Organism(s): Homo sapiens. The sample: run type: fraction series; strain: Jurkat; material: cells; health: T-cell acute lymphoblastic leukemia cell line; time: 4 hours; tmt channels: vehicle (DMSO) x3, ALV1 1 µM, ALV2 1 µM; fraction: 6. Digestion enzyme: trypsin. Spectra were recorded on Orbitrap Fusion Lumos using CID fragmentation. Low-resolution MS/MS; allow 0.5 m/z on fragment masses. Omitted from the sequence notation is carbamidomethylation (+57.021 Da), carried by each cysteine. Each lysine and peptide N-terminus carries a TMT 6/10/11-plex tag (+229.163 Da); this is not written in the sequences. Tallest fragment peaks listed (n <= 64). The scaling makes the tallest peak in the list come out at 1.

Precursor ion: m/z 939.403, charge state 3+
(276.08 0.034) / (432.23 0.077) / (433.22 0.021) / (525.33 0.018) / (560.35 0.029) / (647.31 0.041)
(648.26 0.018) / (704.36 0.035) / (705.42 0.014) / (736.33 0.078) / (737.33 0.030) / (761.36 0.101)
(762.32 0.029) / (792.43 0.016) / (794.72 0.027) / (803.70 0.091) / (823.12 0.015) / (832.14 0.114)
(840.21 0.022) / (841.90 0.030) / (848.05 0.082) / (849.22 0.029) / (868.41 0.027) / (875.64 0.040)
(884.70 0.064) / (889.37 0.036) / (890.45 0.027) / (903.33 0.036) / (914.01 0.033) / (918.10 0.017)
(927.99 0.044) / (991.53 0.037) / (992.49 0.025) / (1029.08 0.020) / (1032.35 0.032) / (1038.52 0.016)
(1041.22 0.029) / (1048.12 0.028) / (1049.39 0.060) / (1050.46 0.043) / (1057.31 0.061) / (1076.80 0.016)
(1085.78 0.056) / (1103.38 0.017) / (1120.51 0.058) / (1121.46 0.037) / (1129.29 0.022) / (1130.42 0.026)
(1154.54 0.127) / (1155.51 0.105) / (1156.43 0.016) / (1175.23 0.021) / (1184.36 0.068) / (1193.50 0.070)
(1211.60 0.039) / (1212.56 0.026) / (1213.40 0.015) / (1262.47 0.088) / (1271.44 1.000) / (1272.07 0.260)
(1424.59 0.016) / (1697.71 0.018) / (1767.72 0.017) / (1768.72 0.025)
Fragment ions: y2 at 276.08; y3 at 432.23; y3 iso1 at 433.22; y4 at 560.35; y5 at 647.31; y5 iso1 at 648.26; y6 at 704.36; y6 iso1 at 705.42; b4 at 736.33; b4 iso1 at 737.33; y7 at 761.36; y7 iso1 at 762.32; y14²⁺ at 803.70; y15²⁺ at 832.14; y8 at 889.37; b6 at 890.45; b7 at 991.53; y19²⁺ at 1041.22; b17-H2O²⁺ at 1048.12; y9 at 1049.39; y9 iso1 at 1050.46; y10 at 1120.51; y10 iso1 at 1121.46; b8 at 1154.54; b8 iso1 at 1155.51; b9 at 1211.60; b9 iso1 at 1212.56; b21-H2O²⁺ or b21-NH3²⁺ at 1262.47; b21²⁺ at 1271.44; b14 at 1767.72
ID: VCCSPGTYGPDCLACQGGSQRPC - 0.99
PTMs: only the fixed ones | Chemical formula: C109[13C]4H179N34[15N]O39S5 | Calculated mass: 2815.1808 Da | Cleavages seen: 14 of 22 | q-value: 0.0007 | Protein match: Protein disulfide isomerase CRELD2 (CRELD2, Q6UXH1) | Organism: Homo sapiens | Order taken from the database: V1-S4, P5-G6, P10-L13, P22-C23